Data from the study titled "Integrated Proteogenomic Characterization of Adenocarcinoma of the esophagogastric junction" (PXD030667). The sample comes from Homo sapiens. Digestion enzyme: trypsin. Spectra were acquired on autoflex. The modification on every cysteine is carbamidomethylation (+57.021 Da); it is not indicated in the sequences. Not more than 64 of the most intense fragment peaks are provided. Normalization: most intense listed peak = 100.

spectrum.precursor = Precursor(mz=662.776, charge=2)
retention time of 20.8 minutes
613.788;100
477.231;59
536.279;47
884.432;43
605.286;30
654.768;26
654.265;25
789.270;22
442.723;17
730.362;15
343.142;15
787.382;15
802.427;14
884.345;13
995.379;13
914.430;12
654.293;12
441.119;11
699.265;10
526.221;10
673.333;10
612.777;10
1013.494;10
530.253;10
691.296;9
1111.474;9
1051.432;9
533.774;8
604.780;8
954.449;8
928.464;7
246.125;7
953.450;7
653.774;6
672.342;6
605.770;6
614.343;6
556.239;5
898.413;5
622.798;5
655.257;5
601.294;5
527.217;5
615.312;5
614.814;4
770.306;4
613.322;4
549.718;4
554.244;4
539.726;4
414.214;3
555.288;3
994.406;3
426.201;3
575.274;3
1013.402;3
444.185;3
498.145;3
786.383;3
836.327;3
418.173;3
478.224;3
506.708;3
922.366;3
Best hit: CLS(ph)PGGHPTYR [0.99]
Explained intensity: 63%; Taxon: Homo sapiens; Precursor neutral mass: 1323.537 Da; Order not shown by the fragments: C1-L2, P8-R11
Peak assignments: a2 (246.125); b3-H3PO4 (343.142); b3 (441.119); y8++ (442.723); y9-H3PO4++ (477.231); y9++ (526.221); y10-H3PO4++ (533.774); y4 (536.279); b6-H3PO4 (554.244); prec-H3PO4++ (613.788); prec-H2O++ (653.774); prec-NH3++ (654.265); prec-NH3++ M+1 (654.768); y5 (673.333); b7-H3PO4 (691.296); y6 (730.362); y7 (787.382); b7 (789.270); y8 (884.432); y9-H3PO4 (953.450); y9-H3PO4 M+1 (954.449); y9 (1051.432)